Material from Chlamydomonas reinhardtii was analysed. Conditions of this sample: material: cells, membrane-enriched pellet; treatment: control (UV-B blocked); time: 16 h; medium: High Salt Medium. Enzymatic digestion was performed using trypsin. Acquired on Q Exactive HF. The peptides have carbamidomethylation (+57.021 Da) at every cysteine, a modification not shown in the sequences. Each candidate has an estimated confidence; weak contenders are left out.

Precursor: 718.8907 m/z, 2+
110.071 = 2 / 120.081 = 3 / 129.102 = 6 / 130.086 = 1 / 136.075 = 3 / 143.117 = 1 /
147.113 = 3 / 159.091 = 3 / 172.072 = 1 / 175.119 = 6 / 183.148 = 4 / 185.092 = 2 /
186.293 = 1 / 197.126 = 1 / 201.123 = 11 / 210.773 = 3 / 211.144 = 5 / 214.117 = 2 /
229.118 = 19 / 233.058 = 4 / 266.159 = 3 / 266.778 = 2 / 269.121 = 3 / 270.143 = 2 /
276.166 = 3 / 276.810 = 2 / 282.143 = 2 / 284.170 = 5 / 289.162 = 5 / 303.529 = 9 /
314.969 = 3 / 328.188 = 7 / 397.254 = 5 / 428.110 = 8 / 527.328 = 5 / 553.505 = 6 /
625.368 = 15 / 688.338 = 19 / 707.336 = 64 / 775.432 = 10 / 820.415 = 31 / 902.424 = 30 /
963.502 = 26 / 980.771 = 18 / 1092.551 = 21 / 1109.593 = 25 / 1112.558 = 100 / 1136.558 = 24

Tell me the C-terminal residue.
K = lysine.

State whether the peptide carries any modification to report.
Negative.

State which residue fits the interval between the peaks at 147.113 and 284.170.
The observed gap, 137.057, agrees with the residue mass of histidine (H), 137.059.

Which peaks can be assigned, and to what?
147.113 y1 +K, 284.170 y2 +H, 397.254 y3 +L, 625.368 y5 +DI, 1109.593 y9, 229.118 b2 +DL, 328.188 b3 +V, 129.102 y1-18, 130.086 y1-17, 266.159 y2-18, 201.123 a2, 110.071 Imm-H

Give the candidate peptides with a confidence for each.
DLVEQNIDILHK, probability 99%

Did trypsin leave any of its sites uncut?
Missed sites: 0.